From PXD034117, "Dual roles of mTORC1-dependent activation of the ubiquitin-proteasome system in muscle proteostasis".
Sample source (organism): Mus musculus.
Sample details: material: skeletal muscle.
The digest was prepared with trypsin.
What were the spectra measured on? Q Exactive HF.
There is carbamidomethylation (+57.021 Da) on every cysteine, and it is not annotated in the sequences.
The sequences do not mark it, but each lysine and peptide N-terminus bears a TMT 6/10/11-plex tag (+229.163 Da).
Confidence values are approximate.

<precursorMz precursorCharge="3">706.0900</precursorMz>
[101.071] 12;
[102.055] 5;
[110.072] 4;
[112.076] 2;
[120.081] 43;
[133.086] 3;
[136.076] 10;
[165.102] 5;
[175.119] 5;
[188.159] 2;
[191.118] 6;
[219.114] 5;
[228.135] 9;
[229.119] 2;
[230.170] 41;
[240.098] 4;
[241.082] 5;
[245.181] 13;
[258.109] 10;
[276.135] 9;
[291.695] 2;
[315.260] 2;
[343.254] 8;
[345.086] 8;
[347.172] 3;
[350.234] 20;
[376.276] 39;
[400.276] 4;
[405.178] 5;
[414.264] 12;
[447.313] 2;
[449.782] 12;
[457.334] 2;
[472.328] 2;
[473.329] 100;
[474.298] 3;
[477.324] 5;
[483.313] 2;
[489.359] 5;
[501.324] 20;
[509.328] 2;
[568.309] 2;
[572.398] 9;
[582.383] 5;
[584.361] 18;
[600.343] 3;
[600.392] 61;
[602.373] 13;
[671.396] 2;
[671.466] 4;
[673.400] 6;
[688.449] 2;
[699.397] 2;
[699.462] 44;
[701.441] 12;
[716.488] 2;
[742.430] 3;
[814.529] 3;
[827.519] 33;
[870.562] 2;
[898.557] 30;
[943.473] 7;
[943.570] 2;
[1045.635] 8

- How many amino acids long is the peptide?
  The peptide is 15 residues long.

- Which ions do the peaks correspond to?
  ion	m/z
y1	376.276
y2	473.329
y3	602.373
y4	701.441
y5	814.529
y6	943.570
b2	400.276
b3	501.324
b4	600.392
b5	699.462
b6	827.519
b7	898.557
b8	1045.635
y3-H2O	584.361
b3-H2O	483.313
b4-H2O	582.383
a4	572.398
a5	671.466
a7	870.562
int(AF-CO)	191.118
int(AF)	219.114
int(VQ)	228.135
int(VE)	229.119
int(QE-H2O)	240.098
int(QE)	258.109
int(FQ)	276.135
int(QAF)	347.172
int(FQE)	405.178
Q immonium	101.071
E immonium	102.055
F immonium	120.081
intact tag	230.170

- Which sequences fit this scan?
    GLTVVQAFQELVEPK [very strong]